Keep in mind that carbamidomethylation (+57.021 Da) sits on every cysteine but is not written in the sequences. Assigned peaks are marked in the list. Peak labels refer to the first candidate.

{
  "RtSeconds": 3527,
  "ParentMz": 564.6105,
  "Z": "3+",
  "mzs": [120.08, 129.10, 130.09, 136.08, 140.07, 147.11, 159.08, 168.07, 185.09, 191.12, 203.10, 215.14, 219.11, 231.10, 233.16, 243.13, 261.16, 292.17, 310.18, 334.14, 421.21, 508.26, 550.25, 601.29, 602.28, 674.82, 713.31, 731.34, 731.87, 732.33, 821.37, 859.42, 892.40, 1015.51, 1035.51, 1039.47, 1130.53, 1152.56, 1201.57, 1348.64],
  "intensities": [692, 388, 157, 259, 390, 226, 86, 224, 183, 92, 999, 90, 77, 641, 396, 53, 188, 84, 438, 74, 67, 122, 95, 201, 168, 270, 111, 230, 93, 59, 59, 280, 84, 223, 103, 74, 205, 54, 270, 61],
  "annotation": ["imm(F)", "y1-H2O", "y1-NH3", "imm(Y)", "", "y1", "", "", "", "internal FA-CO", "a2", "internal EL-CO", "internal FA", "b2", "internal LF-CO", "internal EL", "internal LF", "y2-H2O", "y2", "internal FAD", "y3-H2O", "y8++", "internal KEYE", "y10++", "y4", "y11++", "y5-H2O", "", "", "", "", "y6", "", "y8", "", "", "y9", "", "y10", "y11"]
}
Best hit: TELFADGVKEYEYK
Confidence: very high
Mods: none; Molecular formula: C78H114N16O26; Monoisotopic mass: 1690.8090 Da; Mass error: +0.4 ppm; Share of listed intensity explained: 81%; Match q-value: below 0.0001; Taxon: Streptococcus mutans; Residues the ladder does not order: T1-E2, G7-V8, K9-E10, Y11-E12

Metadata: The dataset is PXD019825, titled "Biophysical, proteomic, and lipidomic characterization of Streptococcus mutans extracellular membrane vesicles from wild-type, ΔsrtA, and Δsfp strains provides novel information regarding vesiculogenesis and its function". The biological source of the sample is Streptococcus mutans serotype C. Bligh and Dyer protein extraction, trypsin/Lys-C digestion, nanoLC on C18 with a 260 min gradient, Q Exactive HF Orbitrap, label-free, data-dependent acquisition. The sample: material: cytoplasmic membrane; medium: Terleckyj defined medium; genotype: sfp deletion. The peptides come from proteins digested with trypsin. Instrument for these spectra: Q Exactive HF.